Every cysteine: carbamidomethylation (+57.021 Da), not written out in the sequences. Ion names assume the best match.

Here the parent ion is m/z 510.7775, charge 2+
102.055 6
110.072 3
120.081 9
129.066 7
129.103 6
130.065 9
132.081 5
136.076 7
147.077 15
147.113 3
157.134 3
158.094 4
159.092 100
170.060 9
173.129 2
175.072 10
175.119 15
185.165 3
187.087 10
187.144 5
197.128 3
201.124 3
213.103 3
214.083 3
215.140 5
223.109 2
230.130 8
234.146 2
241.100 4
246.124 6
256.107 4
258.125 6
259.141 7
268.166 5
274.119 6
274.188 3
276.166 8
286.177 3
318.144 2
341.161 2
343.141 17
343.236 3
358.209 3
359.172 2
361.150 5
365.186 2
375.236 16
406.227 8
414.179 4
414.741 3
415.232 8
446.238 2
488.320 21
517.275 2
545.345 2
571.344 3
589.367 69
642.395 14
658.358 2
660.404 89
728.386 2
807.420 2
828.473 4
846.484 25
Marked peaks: {"175.119": "y1 +R", "276.166": "y2 +T", "375.236": "y3 +V", "488.320": "y4 +L", "589.367": "y5 +T", "660.404": "y6 +A", "846.484": "y7 +W", "175.072": "b2 +SS", "361.150": "b3 +W", "158.094": "y1-17", "259.141": "y2-17", "358.209": "y3-17", "642.395": "y6-18", "828.473": "y7-18", "414.741": "y7-18^2", "415.232": "y7-17^2", "343.141": "b3-18", "414.179": "b4-18", "147.077": "a2", "173.129": "int. VT-28", "187.144": "int. TL-28", "197.128": "int. TL-18", "201.124": "int. VT", "215.140": "int. TL", "230.130": "int. WA-28", "246.124": "int. SW-28", "256.107": "int. SW-18", "258.125": "int. WA", "268.166": "int. ATL-18", "274.119": "int. SW", "286.177": "int. ATL", "341.161": "int. WAT-18", "359.172": "int. WAT", "159.092": "imm. W"}
Best match: SSWATLVTR (0.99)
Modifications: none | Formula: C45H73N13O14 | Calculated mass: 1019.5400 Da | Precursor mass error: +0.4 ppm | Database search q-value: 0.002 | Protein: alpha-mannosidase (DPMN_035724, A0A9D4M9P2) | Residues: 995-1003 | Neutral mass: 1019.540 Da | Termini: one end was not made by the enzyme

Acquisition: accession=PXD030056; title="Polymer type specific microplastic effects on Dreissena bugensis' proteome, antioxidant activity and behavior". Origin (species): Dreissena rostriformis bugensis. Protease: trypsin. Spectrometer: Q Exactive HF-X.